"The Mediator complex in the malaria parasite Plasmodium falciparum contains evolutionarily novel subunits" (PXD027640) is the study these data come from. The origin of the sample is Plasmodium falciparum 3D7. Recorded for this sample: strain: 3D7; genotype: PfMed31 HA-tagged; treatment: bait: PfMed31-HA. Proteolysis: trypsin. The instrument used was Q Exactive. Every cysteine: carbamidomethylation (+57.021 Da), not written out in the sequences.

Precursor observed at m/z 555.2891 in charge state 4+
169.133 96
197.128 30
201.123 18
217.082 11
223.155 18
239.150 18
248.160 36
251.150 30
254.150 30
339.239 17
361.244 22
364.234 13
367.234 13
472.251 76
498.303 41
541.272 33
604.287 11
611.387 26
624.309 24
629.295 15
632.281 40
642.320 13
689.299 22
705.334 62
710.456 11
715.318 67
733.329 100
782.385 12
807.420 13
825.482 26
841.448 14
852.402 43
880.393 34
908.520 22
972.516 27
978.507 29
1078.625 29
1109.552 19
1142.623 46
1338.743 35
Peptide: VRTDCTFPVGLM(+15.99)DVIHITK 0.99
Mods: oxidation on M12
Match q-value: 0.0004
Source protein: 40S ribosomal protein S4 (PF3D7_1105400, Q8IIU8)
Protein positions: 76-94
Observed mass: 2217.127 Da
Residues the ladder does not order: V1-D4, P8-V9, G10-L11, T18-K19
Peak assignments: y(2) 248.160, y(3) 361.244, y(4) 498.303, y(5) 611.387, y(6) 710.456, y(7) 825.482, y(8) 972.516, y(10) 1142.623, y(12) 1338.743, b(4) 472.251, b(5) 632.281, b(6) 733.329, b(7) 880.393, y(8)-CH4SO 908.520, y(10)-CH4SO 1078.625, b(2)-NH3 239.150, b(6)-H2O 715.318, b(15)-NH3(2+) 852.402, a(5) 604.287, a(6) 705.334, internal-PV-CO 169.133, internal-PV 197.128, internal-TD 217.082, internal-IH-CO 223.155, internal-IH 251.150, internal-PVG 254.150, internal-IHI 364.234, internal-PVGL 367.234, internal-PVGLM(+15.99)D 629.295